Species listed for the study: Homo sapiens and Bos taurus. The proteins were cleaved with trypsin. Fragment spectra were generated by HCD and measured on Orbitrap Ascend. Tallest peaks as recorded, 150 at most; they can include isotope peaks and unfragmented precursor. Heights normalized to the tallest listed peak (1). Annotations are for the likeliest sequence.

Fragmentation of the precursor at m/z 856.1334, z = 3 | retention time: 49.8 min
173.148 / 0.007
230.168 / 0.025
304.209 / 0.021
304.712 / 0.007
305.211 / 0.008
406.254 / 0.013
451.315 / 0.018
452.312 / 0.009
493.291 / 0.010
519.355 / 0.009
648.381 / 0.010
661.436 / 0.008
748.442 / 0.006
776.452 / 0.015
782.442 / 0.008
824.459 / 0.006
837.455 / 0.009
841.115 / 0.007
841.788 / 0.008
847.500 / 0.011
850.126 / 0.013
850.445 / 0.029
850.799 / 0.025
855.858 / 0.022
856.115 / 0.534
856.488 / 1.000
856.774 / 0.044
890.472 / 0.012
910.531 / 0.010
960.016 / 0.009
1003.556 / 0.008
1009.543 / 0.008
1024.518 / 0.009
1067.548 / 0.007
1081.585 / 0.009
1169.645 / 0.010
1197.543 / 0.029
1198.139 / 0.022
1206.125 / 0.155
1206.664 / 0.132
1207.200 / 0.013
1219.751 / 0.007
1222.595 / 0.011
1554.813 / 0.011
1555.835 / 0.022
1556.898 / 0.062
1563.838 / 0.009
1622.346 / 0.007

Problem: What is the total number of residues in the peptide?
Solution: Residues: 17.

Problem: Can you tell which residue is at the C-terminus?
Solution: The residue is lysine (K).

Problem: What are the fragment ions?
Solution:
850.445  precursor-NH3 3+
304.209  y2 2+
451.315  y1
776.452  b4
850.126  precursor-H2O 3+
406.254  b1
890.472  b5
648.381  b3
1563.838  y11
1024.518  y15 2+
519.355  b2
960.016  y14 2+
305.211  intact tag
1003.556  b6
1009.543  y6
304.712  y2 2+ isotope
748.442  a4

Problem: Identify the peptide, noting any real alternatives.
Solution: [+304.2071]-TIEQNINNLNVSEADRK[+304.2071] [99%]

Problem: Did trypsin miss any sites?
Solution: 1 missed, following R16.